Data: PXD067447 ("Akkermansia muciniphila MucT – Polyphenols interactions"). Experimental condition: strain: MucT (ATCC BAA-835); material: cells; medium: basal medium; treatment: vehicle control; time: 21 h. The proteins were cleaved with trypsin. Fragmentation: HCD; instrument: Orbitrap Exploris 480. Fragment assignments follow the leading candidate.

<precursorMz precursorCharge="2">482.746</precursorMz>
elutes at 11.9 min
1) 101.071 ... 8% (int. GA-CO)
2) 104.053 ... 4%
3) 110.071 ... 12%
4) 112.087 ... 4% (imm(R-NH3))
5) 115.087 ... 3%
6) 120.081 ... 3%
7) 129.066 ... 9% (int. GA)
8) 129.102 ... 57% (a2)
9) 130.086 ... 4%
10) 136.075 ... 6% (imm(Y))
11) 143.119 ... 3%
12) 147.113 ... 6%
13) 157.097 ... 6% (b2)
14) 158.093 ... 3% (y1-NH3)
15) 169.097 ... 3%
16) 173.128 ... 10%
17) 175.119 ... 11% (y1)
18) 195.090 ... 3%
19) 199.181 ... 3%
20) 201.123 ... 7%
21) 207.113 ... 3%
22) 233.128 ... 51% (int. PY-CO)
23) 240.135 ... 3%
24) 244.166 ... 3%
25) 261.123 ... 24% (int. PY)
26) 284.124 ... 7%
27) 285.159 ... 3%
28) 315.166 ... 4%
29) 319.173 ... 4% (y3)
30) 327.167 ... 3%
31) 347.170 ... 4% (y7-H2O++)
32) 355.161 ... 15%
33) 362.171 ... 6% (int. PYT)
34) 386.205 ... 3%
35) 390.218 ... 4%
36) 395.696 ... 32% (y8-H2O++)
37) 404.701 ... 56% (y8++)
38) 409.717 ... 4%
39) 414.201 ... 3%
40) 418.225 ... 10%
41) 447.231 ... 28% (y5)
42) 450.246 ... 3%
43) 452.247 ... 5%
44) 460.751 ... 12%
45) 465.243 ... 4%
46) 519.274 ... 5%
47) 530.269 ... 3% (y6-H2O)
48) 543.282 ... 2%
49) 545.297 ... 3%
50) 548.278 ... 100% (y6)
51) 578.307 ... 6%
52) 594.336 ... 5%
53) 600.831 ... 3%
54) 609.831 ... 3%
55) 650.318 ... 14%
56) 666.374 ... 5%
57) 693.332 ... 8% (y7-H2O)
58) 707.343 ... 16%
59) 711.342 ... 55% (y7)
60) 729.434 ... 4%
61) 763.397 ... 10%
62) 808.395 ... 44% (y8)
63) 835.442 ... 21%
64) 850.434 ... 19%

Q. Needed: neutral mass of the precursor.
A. 963.477 Da, obtained as 2 × (m/z − 1.00728).

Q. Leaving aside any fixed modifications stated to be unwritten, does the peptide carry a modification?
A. The answer is no.

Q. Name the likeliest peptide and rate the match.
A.
1. GVPYTGAGSR (confidence 99%)

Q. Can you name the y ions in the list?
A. y1, y3, y5, y6, y7 and y8.